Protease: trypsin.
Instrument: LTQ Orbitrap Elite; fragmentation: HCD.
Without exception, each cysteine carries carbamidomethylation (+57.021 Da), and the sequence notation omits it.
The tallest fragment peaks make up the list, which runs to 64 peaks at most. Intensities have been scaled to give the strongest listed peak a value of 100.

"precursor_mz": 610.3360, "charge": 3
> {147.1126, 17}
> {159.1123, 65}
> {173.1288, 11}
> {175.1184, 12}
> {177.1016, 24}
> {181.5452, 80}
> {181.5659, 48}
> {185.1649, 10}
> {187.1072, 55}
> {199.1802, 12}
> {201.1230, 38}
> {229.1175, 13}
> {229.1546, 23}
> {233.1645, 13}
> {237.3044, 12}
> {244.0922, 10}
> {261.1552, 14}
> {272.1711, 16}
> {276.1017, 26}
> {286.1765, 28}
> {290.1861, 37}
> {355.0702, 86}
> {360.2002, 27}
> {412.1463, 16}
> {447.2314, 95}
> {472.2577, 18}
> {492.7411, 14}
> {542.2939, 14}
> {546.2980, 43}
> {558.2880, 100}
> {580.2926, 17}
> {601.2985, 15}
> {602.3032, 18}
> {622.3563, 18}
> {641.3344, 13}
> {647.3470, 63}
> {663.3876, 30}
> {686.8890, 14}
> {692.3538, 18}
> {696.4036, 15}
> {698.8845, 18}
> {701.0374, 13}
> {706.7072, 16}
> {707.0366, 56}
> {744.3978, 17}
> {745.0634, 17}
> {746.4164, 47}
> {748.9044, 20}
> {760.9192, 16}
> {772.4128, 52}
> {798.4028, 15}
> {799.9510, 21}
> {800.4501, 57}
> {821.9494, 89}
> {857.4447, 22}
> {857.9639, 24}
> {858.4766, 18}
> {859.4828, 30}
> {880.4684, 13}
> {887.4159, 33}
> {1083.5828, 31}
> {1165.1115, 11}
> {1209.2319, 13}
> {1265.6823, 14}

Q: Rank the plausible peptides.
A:
  SVVFGEHTLLVTVSGQR | confident

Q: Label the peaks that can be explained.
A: {"159.1123": "a2", "175.1184": "y1", "187.1072": "b2", "286.1765": "b3", "360.2002": "y3", "447.2314": "y4", "472.2577": "b5-18", "542.2939": "b10^2", "546.2980": "y5", "601.2985": "b6-18", "647.3470": "y6", "698.8845": "y13^2", "746.4164": "y7", "772.4128": "y14^2", "821.9494": "y15^2", "1083.5828": "b10", "1265.6823": "b12-18"}

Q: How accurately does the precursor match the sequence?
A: The calculated m/z equals 610.3354; accordingly, the error equals +1.0 ppm.

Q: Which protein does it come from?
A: Ragulator complex protein LAMTOR4 (Lamtor4, Q8CF66), residues 67 to 83.

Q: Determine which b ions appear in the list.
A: b2, b3 and b10.

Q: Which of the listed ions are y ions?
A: y1, y3, y4, y5, y6, y7, y13, y14 and y15.